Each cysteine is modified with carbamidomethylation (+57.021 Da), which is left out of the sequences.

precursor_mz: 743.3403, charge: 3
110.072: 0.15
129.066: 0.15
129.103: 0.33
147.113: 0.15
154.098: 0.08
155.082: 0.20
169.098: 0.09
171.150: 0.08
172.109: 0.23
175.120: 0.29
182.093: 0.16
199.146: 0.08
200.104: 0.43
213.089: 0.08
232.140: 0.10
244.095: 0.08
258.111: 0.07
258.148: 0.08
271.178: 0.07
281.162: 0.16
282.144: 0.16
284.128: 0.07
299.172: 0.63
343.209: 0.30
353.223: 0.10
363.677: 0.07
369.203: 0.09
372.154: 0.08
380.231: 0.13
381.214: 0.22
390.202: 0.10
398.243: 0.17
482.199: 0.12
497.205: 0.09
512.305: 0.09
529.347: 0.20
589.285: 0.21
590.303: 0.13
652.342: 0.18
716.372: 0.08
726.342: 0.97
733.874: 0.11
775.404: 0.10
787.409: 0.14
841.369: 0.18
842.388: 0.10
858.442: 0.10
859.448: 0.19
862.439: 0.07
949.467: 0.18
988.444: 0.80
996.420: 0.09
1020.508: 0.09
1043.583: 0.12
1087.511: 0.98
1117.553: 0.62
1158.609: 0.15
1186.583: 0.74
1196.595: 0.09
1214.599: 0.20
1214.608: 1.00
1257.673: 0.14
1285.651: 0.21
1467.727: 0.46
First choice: GAAGDGAPDASGSPPASSGQSLNEK
Assignment confidence: 90%
Chemical formula: C89H142N28O39
Calculated mass: 2226.9989 Da
Bond coverage: 11 of 24
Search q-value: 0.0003
Organism: Streptomyces rimosus
Neutral mass: 2226.999 Da
Order not fixed by the main ion series: G1-A2, G4-D5, G6-S13, G19-L22, N23-E24
Marked peaks:
110.072: 0.15 <unassigned>
129.066: 0.15 <b2>
129.103: 0.33 <y1-H2O>
147.113: 0.15 <y1>
154.098: 0.08 <unassigned>
155.082: 0.20 <unassigned>
169.098: 0.09 <unassigned>
171.150: 0.08 <unassigned>
172.109: 0.23 <a3>
175.120: 0.29 <unassigned>
182.093: 0.16 <b3-H2O>
199.146: 0.08 <unassigned>
200.104: 0.43 <b3>
213.089: 0.08 <unassigned>
232.140: 0.10 <unassigned>
244.095: 0.08 <int. AGD>
258.111: 0.07 <unassigned>
258.148: 0.08 <y2-H2O>
271.178: 0.07 <unassigned>
281.162: 0.16 <unassigned>
282.144: 0.16 <unassigned>
284.128: 0.07 <int. APD>
299.172: 0.63 <unassigned>
343.209: 0.30 <unassigned>
353.223: 0.10 <unassigned>
363.677: 0.07 <unassigned>
369.203: 0.09 <unassigned>
372.154: 0.08 <b5>
380.231: 0.13 <unassigned>
381.214: 0.22 <unassigned>
390.202: 0.10 <y3>
398.243: 0.17 <unassigned>
482.199: 0.12 <b7-H2O>
497.205: 0.09 <unassigned>
512.305: 0.09 <unassigned>
529.347: 0.20 <unassigned>
589.285: 0.21 <unassigned>
590.303: 0.13 <unassigned>
652.342: 0.18 <unassigned>
716.372: 0.08 <unassigned>
726.342: 0.97 <unassigned>
733.874: 0.11 <unassigned>
775.404: 0.10 <y7>
787.409: 0.14 <unassigned>
841.369: 0.18 <unassigned>
842.388: 0.10 <unassigned>
858.442: 0.10 <unassigned>
859.448: 0.19 <unassigned>
862.439: 0.07 <y8>
949.467: 0.18 <y9>
988.444: 0.80 <unassigned>
996.420: 0.09 <b13-H2O>
1020.508: 0.09 <y10>
1043.583: 0.12 <unassigned>
1087.511: 0.98 <unassigned>
1117.553: 0.62 <y11>
1158.609: 0.15 <unassigned>
1186.583: 0.74 <unassigned>
1196.595: 0.09 <y12-H2O>
1214.599: 0.20 <y12>
1214.608: 1.00 <unassigned>
1257.673: 0.14 <unassigned>
1285.651: 0.21 <unassigned>
1467.727: 0.46 <unassigned>

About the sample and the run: The biological material was derived from Streptomyces rimosus subsp. rimosus. Recorded for this sample: material: cells. Proteolytic enzyme: trypsin. Instrument: Q Exactive HF. Charge deconvolution was applied to those fragments whose charge was readable.